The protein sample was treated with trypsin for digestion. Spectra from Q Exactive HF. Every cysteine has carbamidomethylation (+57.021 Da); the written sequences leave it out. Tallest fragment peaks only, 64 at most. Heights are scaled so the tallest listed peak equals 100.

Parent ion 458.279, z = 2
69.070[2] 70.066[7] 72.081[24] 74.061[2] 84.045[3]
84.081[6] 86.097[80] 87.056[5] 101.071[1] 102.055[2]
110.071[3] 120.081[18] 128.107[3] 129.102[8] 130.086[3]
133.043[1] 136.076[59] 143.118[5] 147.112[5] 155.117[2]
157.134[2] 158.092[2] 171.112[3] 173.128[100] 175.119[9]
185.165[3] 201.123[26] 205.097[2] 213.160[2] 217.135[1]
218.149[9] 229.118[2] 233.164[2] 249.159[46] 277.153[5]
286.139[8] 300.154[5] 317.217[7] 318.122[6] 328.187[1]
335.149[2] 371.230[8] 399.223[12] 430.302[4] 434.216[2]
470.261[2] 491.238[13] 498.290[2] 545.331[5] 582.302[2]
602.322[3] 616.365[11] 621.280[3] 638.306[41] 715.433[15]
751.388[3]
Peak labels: 72.081 (imm(V)); 84.081 (imm(K-NH3)); 86.097 (imm(L/I)); 129.102 (y1-H2O); 130.086 (y1-NH3); 143.118 (internal VA-CO); 147.112 (y1); 171.112 (internal VA); 173.128 (a2); 185.165 (internal IV-CO); 201.123 (b2); 213.160 (internal IV); 218.149 (y2); 229.118 (internal DI); 286.139 (internal VAD); 300.154 (internal ADI); 317.217 (y3); 328.187 (internal DIV); 371.230 (b4); 399.223 (internal IVAD); 430.302 (y4); 545.331 (y5); 616.365 (y6); 715.433 (y7)
Hits: {"SIVADIVAK": "98%"}
Modified residues: none; Formula: C41H74N10O13; Matched intensity: 58%; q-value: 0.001; Measured neutral mass: 914.543 Da; Residues the ladder does not order: S1-I2